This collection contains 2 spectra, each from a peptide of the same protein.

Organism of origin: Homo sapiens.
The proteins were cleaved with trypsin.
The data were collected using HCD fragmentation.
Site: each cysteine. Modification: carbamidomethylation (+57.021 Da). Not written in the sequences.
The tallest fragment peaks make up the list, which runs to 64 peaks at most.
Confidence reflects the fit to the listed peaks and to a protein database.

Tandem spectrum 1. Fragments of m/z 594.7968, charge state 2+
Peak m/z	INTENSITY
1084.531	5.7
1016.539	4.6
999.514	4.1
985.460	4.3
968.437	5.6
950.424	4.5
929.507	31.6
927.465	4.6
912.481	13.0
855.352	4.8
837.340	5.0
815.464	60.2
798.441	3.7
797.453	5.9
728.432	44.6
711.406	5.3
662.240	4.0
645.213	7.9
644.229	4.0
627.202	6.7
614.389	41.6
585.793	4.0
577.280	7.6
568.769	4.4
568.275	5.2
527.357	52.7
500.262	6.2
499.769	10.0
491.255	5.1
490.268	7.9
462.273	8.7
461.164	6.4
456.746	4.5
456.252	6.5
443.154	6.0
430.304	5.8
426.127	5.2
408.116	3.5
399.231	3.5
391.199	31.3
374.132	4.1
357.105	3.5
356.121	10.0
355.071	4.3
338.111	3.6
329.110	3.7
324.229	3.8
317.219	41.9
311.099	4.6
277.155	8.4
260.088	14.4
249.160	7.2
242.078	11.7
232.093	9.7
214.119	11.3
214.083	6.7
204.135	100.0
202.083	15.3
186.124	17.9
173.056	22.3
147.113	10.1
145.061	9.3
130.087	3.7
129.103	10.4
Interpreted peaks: 147.11 (y1); 204.14 (y2); 317.22 (y3); 430.30 (y4); 527.36 (y5); 614.39 (y6); 728.43 (y7); 815.46 (y8); 929.51 (y9); 1016.54 (y10); 173.06 (b2); 260.09 (b3); 374.13 (b4); 461.16 (b5); 662.24 (b7); 985.46 (b10); 129.10 (y1-18); 130.09 (y1-17); 186.12 (y2-18); 711.41 (y7-17); 797.45 (y8-18); 798.44 (y8-17); 399.23 (y8-18^2+); 912.48 (y9-17); 456.25 (y9-18^2+); 456.75 (y9-17^2+); 999.51 (y10-17); 499.77 (y10-18^2+); 500.26 (y10-17^2+); 242.08 (b3-18); 356.12 (b4-18); 357.11 (b4-17); 443.15 (b5-18); 644.23 (b7-18); 645.21 (b7-17); 855.35 (b9-17); 968.44 (b10-17); 145.06 (a2); 232.09 (a3); 585.79 (precursor-18^2+); 202.08 (int. SN); 324.23 (int. PLL)
Best hit: N(deam)GSNSNSPLLGK (very strong, 98%)

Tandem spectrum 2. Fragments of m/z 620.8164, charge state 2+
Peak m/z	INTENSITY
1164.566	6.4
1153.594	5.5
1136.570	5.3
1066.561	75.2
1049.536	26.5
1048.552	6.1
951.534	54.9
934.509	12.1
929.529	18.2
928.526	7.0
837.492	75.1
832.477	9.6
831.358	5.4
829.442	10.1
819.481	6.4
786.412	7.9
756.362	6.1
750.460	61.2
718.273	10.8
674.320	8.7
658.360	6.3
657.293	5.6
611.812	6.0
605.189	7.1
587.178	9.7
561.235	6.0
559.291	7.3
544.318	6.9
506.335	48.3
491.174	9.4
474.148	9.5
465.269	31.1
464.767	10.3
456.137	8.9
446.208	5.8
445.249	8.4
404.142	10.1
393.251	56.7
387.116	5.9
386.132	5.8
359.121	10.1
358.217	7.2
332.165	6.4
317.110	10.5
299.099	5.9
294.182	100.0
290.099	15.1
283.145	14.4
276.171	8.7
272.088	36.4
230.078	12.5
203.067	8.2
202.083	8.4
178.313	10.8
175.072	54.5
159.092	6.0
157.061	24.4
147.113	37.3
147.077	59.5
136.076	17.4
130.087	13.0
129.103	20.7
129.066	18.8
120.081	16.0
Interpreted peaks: 147.11 (y1); 294.18 (y2); 393.25 (y3); 506.34 (y4); 750.46 (y6); 837.49 (y7); 951.53 (y8); 1066.56 (y9); 1153.59 (y10); 175.07 (b2); 290.10 (b3); 404.14 (b4); 491.17 (b5); 129.10 (y1-18); 130.09 (y1-17); 276.17 (y2-18); 819.48 (y7-18); 934.51 (y8-17); 1048.55 (y9-18); 1049.54 (y9-17); 1136.57 (y10-17); 157.06 (b2-18); 272.09 (b3-18); 386.13 (b4-18); 387.12 (b4-17); 474.15 (b5-17); 605.19 (b6-17); 718.27 (b7-17); 831.36 (b8-17); 147.08 (a2); 611.81 (precursor-18^2+); 202.08 (int. NS); 203.07 (int. SN(deam)); 230.08 (int. N(deam)N); 299.10 (int. SN(deam)N-18); 317.11 (int. SN(deam)N); 332.17 (int. SML); 358.22 (int. MLL); 445.25 (int. SMLL); 446.21 (int. NSML); 120.08 (F immonium)
Best hit: SSN(deam)NSMLLVFK (very strong, 99%)

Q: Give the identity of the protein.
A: Cubilin (CUBN, O60494).